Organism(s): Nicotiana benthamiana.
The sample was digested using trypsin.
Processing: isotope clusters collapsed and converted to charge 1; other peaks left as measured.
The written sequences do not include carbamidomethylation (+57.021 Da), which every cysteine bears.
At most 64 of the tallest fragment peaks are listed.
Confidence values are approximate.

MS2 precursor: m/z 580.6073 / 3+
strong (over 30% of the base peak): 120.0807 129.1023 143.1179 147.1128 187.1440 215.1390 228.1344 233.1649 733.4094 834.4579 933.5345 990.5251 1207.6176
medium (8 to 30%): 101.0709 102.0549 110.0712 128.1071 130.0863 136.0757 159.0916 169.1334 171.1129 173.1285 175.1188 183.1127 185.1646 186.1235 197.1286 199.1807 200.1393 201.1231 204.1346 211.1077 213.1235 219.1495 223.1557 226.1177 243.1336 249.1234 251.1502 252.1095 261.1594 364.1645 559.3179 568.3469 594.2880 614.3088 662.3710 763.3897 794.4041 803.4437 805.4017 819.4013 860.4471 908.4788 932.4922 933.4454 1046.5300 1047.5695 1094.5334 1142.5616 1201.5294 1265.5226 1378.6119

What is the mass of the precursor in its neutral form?
Computed: 1738.800 Da. Method: (m/z − 1.00728) × 3.

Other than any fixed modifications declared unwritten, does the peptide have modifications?
Yes: oxidation on M10.

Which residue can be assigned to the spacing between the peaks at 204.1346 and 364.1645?
The spacing of 160.0299 matches cysteine (C) with carbamidomethylation, whose residue mass is 160.0306.

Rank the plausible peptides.
  LFTLSDSSQM(ox)HICGK: 0.99

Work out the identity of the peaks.
101.0709 -> imm. Q; 110.0712 -> imm. H; 120.0807 -> imm. F; 129.1023 -> y1-H2O; 130.0863 -> y1-NH3; 147.1128 -> y1; 186.1235 -> y2-H2O; 204.1346 -> y2; 233.1649 -> a2; 261.1594 -> b2; 364.1645 -> y3; 614.3088 -> y5; 1201.5294 -> y11-CH4SO; 1265.5226 -> y11; 1378.6119 -> y12

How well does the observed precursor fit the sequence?
Theoretical m/z = 580.6079, thus error = -1.0 ppm.

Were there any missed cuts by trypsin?
Count: 0.